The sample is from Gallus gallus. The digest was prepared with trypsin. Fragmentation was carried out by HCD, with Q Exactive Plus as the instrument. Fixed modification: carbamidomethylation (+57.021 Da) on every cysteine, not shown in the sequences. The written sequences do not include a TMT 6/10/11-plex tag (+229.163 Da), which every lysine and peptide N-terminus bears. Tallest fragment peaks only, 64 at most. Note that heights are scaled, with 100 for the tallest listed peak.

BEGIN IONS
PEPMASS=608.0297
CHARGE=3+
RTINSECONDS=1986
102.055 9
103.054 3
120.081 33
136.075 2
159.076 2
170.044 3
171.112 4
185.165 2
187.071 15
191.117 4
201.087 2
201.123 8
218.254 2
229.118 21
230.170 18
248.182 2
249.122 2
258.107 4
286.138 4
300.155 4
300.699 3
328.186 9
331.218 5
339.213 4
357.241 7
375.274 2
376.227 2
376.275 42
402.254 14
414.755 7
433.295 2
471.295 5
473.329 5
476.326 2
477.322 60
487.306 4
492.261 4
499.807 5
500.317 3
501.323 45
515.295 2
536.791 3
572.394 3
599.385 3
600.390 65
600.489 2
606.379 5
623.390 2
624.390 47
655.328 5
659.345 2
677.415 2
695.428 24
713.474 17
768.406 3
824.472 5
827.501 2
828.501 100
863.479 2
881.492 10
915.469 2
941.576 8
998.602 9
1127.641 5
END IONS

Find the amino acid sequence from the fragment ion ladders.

Converting the precursor at m/z 608.0297 (3+) to neutral mass gives 1821.067 Da.

Reading from the C-terminal end, the y series starts at water plus a proton (19.018):
y1 376.275: +357.257 = K(+229.16)
y2 477.322: +101.047 = T
y3 624.390: +147.068 = F
y4 695.428: +71.038 = A
y5 824.472: +129.044 = E
y6 881.492: +57.020 = G
Step from the last y ion to MH+: 940.58 = a gap that this step does not resolve

b fragments, read from the N-terminus, starting with one proton (1.007):
b1 331.218: +330.211 = T with the terminal +229.16
b2 402.254: +71.036 = A
b3 501.323: +99.069 = V
b4 600.390: +99.067 = V
b5 713.474: +113.084 = L/I
b6 828.501: +115.027 = D
b8 998.602: +170.101 = possibly A + V, or G + L/I
b9 1127.641: +129.039 = E

Across the two ladders, b 828.501 to the complement of y 881.492: 113.09 = L/I

Spectrum assigned to TAVVLDLGEAFTK (calc. 1821.065 Da). These steps cannot tell L from I.

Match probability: 99%
Peak identities: 376.275 -> y1 | 477.322 -> y2 | 624.390 -> y3 | 695.428 -> y4 | 824.472 -> y5 | 881.492 -> y6 | 331.218 -> b1 | 402.254 -> b2 | 501.323 -> b3 | 600.390 -> b4 | 713.474 -> b5 | 828.501 -> b6 | 998.602 -> b8 | 1127.641 -> b9 | 606.379 -> y3-H2O | 677.415 -> y4-H2O | 339.213 -> y4-H2O++ | 863.479 -> y6-H2O | 473.329 -> a3 | 572.394 -> a4 | 159.076 -> int. GE-CO | 171.112 -> int. AV | 187.071 -> int. GE | 201.087 -> int. EA | 201.123 -> int. LD-CO | 229.118 -> int. LD | 249.122 -> int. FT | 258.107 -> int. GEA | 286.138 -> int. DLG | 300.155 -> int. LGE | 328.186 -> int. VLD | 102.055 -> imm(E) | 120.081 -> imm(F) | 230.170 -> whole tag
Apparently also in the isolation window: FDYIFFTGSPSVGR (3+), giving 492.261 -> b2 | 515.295 -> y5 | 655.328 -> b3 | 659.345 -> y7 | 768.406 -> b4